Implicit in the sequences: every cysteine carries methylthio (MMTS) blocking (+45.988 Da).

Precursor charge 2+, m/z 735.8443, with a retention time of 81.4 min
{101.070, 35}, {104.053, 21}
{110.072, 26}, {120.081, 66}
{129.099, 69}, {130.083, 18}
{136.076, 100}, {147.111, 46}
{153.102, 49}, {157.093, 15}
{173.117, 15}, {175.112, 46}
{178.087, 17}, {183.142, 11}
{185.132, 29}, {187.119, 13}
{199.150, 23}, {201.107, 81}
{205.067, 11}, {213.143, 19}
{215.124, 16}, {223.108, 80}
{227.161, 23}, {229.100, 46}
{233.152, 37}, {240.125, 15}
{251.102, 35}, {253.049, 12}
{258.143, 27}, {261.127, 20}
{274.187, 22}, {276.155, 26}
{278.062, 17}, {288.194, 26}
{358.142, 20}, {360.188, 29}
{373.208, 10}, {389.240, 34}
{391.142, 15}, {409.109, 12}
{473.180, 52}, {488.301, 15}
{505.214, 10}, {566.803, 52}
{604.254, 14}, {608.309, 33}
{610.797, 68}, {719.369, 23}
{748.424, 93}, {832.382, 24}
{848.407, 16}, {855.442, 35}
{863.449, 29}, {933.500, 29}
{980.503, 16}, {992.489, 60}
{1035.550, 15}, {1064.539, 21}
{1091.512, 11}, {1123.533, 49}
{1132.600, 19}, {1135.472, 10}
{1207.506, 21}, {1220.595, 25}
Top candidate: YSPMEDPYVIEK (firm, 99%)
Calculated monoisotopic mass: 1469.6748 Da; Precursor error: -0.5 ppm; Bonds covered: 9 of 11; Protein: Glutathione peroxidase (GPX4, A0A8V1AGW9); Position in protein: 175-186; Species: Gallus gallus; Order not shown by the fragments: Y1-S2, P7-Y8
What each peak is:
{101.070, 35} [?], {104.053, 21} [imm M]
{110.072, 26} [?], {120.081, 66} [?]
{129.099, 69} [?], {130.083, 18} [?]
{136.076, 100} [imm Y], {147.111, 46} [y1]
{153.102, 49} [?], {157.093, 15} [?]
{173.117, 15} [?], {175.112, 46} [?]
{178.087, 17} [?], {183.142, 11} [?]
{185.132, 29} [?], {187.119, 13} [?]
{199.150, 23} [?], {201.107, 81} [?]
{205.067, 11} [?], {213.143, 19} [?]
{215.124, 16} [?], {223.108, 80} [a2]
{227.161, 23} [?], {229.100, 46} [?]
{233.152, 37} [?], {240.125, 15} [?]
{251.102, 35} [b2], {253.049, 12} [?]
{258.143, 27} [y2-H2O], {261.127, 20} [?]
{274.187, 22} [?], {276.155, 26} [y2]
{278.062, 17} [?], {288.194, 26} [?]
{358.142, 20} [internal PME], {360.188, 29} [internal PYV]
{373.208, 10} [?], {389.240, 34} [y3]
{391.142, 15} [?], {409.109, 12} [?]
{473.180, 52} [?], {488.301, 15} [y4]
{505.214, 10} [?], {566.803, 52} [?]
{604.254, 14} [?], {608.309, 33} [?]
{610.797, 68} [y10(2+)], {719.369, 23} [?]
{748.424, 93} [y6], {832.382, 24} [?]
{848.407, 16} [?], {855.442, 35} [?]
{863.449, 29} [y7], {933.500, 29} [?]
{980.503, 16} [?], {992.489, 60} [y8]
{1035.550, 15} [?], {1064.539, 21} [?]
{1091.512, 11} [?], {1123.533, 49} [y9]
{1132.600, 19} [?], {1135.472, 10} [?]
{1207.506, 21} [?], {1220.595, 25} [y10]

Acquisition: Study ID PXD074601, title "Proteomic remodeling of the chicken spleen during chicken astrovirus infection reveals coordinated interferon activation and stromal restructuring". Derived from Gallus gallus. Recorded for this sample: strain: specific-pathogen-free White Leghorn; material: spleen; time: 4 days post-infection. Digestion: trypsin. The spectra were recorded on Q Exactive.